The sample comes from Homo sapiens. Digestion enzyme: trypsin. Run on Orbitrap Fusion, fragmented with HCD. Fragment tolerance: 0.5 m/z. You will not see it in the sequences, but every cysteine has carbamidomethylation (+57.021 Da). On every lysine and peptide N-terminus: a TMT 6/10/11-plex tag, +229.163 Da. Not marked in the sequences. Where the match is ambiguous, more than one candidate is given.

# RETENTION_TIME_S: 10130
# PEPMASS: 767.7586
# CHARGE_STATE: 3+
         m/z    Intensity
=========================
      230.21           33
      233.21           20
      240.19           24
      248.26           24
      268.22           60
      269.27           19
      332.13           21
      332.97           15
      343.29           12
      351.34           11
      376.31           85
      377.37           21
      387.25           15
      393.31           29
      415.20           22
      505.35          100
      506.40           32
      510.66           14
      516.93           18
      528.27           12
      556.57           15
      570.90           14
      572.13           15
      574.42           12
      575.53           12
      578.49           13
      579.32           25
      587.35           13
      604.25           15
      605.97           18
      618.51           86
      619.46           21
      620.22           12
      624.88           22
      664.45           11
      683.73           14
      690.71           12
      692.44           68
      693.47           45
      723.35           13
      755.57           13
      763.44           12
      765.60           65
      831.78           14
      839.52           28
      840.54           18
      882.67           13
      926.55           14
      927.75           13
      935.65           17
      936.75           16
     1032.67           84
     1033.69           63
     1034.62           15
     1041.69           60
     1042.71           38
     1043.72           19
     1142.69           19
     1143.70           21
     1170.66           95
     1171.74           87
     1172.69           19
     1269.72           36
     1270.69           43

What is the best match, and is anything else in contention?
YWLFSDEVPGLFIEK
Reliability: 0.99

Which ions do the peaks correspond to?
  505.35 y2
  1170.66 b7
  1171.74 b7 isotope
  618.51 y3
  376.31 y1
  1032.67 y7
  692.44 b3
  765.60 y4
  1033.69 y7 isotope
  1041.69 b6
  1042.71 b6 isotope
  1269.72 b8
  506.40 y2 isotope
  393.31 b1
  839.52 b4
  579.32 b2
  377.37 y1 isotope
  619.46 y3 isotope
  840.54 b4 isotope
  516.93 y7^2
  935.65 y6
  926.55 b5
  664.45 a3

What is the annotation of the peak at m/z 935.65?
m/z 935.65, ion y6, the last 6 residues (GLFIEK), charge 1+.

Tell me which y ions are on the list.
y1, y2, y3, y4, y6 and y7.

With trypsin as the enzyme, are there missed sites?
No site was missed.